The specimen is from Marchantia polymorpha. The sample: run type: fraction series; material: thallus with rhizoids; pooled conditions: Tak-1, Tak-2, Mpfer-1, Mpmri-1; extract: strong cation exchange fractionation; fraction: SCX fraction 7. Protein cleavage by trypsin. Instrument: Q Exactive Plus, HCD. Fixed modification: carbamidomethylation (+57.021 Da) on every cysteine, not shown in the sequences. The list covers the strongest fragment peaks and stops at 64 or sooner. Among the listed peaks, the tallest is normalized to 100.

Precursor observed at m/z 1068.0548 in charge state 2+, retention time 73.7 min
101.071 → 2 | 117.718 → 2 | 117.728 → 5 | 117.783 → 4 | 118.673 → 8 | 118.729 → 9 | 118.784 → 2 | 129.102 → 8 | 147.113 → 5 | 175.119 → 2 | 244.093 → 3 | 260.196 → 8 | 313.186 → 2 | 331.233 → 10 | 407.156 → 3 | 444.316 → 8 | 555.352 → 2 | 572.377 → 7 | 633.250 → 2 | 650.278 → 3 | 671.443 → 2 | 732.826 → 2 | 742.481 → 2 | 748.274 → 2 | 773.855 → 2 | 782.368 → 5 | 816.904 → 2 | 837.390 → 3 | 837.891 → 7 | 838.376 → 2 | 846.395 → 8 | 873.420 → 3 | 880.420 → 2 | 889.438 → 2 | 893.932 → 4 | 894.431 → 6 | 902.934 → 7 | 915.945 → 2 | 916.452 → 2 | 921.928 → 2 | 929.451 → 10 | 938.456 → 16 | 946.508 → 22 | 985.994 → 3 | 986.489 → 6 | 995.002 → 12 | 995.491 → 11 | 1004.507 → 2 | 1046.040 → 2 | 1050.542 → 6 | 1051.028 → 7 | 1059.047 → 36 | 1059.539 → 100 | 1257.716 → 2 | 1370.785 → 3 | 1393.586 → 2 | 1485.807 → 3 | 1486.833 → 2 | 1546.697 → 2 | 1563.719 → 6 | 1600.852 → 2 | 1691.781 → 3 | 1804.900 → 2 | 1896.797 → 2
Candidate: QDYKDDITREEAVQLALK
How sure: very strong, 99%
Alternative assignments: -
Theoretical neutral mass: 2134.0906 Da | Explained intensity: 79% | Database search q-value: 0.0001 | Species: Marchantia polymorpha | Order not shown by the fragments: Q1-D2, T8-E11
Peak identities: 101.071 is a1, 129.102 is y1-H2O, 147.113 is y1, 244.093 is b2, 260.196 is y2, 313.186 is internal-QLA, 331.233 is y3, 407.156 is b3, 444.316 is y4, 555.352 is y5-NH3, 572.377 is y5, 633.250 is b5-NH3, 650.278 is b5, 671.443 is y6, 732.826 is b12++, 742.481 is y7, 748.274 is b6-NH3, 773.855 is b13-NH3++, 782.368 is b13++, 837.390 is b14-H2O++, 837.891 is b14-NH3++, 846.395 is b14++, 893.932 is b15-H2O++, 894.431 is b15-NH3++, 902.934 is b15++, 929.451 is b16-H2O++, 938.456 is b16++, 946.508 is y16++, 985.994 is b17-H2O++, 986.489 is b17-NH3++, 995.002 is b17++, 1059.047 is precursor-H2O++, 1059.539 is precursor-NH3++, 1257.716 is y11, 1370.785 is y12, 1546.697 is b13-NH3, 1563.719 is b13, 1600.852 is y14, 1691.781 is b14